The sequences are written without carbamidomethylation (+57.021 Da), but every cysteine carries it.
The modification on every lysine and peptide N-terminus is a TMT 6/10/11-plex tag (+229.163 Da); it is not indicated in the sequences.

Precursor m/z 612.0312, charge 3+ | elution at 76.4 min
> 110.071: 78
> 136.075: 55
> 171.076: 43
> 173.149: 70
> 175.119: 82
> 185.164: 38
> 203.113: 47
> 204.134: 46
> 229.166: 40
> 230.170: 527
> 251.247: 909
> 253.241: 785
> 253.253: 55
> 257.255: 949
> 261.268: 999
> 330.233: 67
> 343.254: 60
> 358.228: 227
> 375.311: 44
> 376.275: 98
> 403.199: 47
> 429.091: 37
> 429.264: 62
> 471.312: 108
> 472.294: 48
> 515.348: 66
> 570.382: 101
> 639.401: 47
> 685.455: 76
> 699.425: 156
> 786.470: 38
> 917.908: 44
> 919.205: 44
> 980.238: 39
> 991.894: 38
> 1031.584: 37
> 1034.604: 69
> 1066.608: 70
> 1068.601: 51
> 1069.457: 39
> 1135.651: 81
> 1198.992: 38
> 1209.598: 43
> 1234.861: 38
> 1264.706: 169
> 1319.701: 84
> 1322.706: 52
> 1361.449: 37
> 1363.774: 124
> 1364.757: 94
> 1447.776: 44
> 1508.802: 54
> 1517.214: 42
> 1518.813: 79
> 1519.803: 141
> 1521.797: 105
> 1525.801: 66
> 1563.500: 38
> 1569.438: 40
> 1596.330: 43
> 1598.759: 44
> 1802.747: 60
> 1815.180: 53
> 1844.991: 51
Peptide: QIVETSGSTGLRK [very high, 99%]
Modifications: only the fixed ones
Calculated monoisotopic mass: 1833.0726 Da
Mass error: -0.4 ppm
Bonds covered: 6 of 12
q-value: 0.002
Organism: Mytilus galloprovincialis
Residues whose order the peaks leave open: S6-R12
Peak labels:
> 110.071: 78 <unassigned>
> 136.075: 55 <unassigned>
> 171.076: 43 <unassigned>
> 173.149: 70 <unassigned>
> 175.119: 82 <unassigned>
> 185.164: 38 <unassigned>
> 203.113: 47 <unassigned>
> 204.134: 46 <unassigned>
> 229.166: 40 <unassigned>
> 230.170: 527 <cleaved tag>
> 251.247: 909 <unassigned>
> 253.241: 785 <unassigned>
> 253.253: 55 <unassigned>
> 257.255: 949 <unassigned>
> 261.268: 999 <unassigned>
> 330.233: 67 <a1>
> 343.254: 60 <unassigned>
> 358.228: 227 <b1>
> 375.311: 44 <unassigned>
> 376.275: 98 <y1>
> 403.199: 47 <unassigned>
> 429.091: 37 <unassigned>
> 429.264: 62 <unassigned>
> 471.312: 108 <b2>
> 472.294: 48 <unassigned>
> 515.348: 66 <y2-NH3>
> 570.382: 101 <b3>
> 639.401: 47 <unassigned>
> 685.455: 76 <y4-NH3>
> 699.425: 156 <b4>
> 786.470: 38 <unassigned>
> 917.908: 44 <unassigned>
> 919.205: 44 <unassigned>
> 980.238: 39 <unassigned>
> 991.894: 38 <unassigned>
> 1031.584: 37 <unassigned>
> 1034.604: 69 <y8>
> 1066.608: 70 <unassigned>
> 1068.601: 51 <unassigned>
> 1069.457: 39 <unassigned>
> 1135.651: 81 <y9>
> 1198.992: 38 <unassigned>
> 1209.598: 43 <unassigned>
> 1234.861: 38 <unassigned>
> 1264.706: 169 <y10>
> 1319.701: 84 <unassigned>
> 1322.706: 52 <unassigned>
> 1361.449: 37 <unassigned>
> 1363.774: 124 <y11>
> 1364.757: 94 <unassigned>
> 1447.776: 44 <unassigned>
> 1508.802: 54 <unassigned>
> 1517.214: 42 <unassigned>
> 1518.813: 79 <unassigned>
> 1519.803: 141 <unassigned>
> 1521.797: 105 <unassigned>
> 1525.801: 66 <unassigned>
> 1563.500: 38 <unassigned>
> 1569.438: 40 <unassigned>
> 1596.330: 43 <unassigned>
> 1598.759: 44 <unassigned>
> 1802.747: 60 <unassigned>
> 1815.180: 53 <unassigned>
> 1844.991: 51 <unassigned>

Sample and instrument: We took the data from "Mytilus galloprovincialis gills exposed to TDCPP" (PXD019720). organism=Mytilus galloprovincialis. Gill proteins extracted in urea/thiourea/CHAPS, pooled (4 gills), acetone-precipitated, reduced, alkylated, trypsin-digested, TMT6plex-labelled, high-pH reversed-phase fractionated (8 fractions); nanoLC-MS/MS on an LTQ Orbitrap Elite. Recorded for this sample: run type: fraction series; material: gills; mixed conditions: control, solvent control (acetone) and TDCPP 10 µg/L at 7 and 28 days; extract: high pH reversed-phase peptide fraction; fraction: fraction 6. Digested with trypsin. Measurements were performed with LTQ Orbitrap Elite as the instrument.